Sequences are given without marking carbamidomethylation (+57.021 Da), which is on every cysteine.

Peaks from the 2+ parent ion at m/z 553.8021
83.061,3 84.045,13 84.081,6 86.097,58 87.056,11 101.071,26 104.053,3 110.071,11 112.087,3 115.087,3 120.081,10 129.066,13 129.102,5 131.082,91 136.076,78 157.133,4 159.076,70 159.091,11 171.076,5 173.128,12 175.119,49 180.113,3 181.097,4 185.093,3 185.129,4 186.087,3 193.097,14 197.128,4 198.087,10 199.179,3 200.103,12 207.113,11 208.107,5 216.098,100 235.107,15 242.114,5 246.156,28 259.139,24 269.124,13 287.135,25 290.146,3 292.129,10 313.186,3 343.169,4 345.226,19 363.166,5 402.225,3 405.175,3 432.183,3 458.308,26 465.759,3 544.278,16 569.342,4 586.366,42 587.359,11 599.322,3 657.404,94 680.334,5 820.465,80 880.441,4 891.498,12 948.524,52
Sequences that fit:
1. SAGAYAQLVGR(me) (0.75)
Observed mass: 1105.590 Da
Assigned peaks: {"Q-NH3 immonium": 84.05, "L/I immonium": 86.10, "Q immonium": 101.07, "internal AG": 129.07, "a2": 131.08, "Y immonium": 136.08, "b2": 159.08, "b3-H2O": 198.09, "internal AQ": 200.10, "internal AY-CO": 207.11, "b3": 216.10, "internal AY": 235.11, "y2": 246.16, "a4": 259.14, "b4-H2O": 269.12, "b4": 287.14, "internal GAY": 292.13, "internal AQL": 313.19, "y3": 345.23, "internal YAQ": 363.17, "y7-NH3^2": 402.23, "b5-H2O": 432.18, "y4": 458.31, "y5-NH3": 569.34, "y5": 586.37, "y6": 657.40, "y7": 820.47, "y8": 891.50, "y9": 948.52}

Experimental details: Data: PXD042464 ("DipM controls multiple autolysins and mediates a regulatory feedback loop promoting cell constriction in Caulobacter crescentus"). Sample source (organism): Caulobacter vibrioides. The sample: strain: NA1000 derivative; material: cells; extract: anti-FLAG co-immunoprecipitation after formaldehyde crosslinking. The digestion used trypsin. How were the spectra acquired? On Q Exactive Plus, using HCD.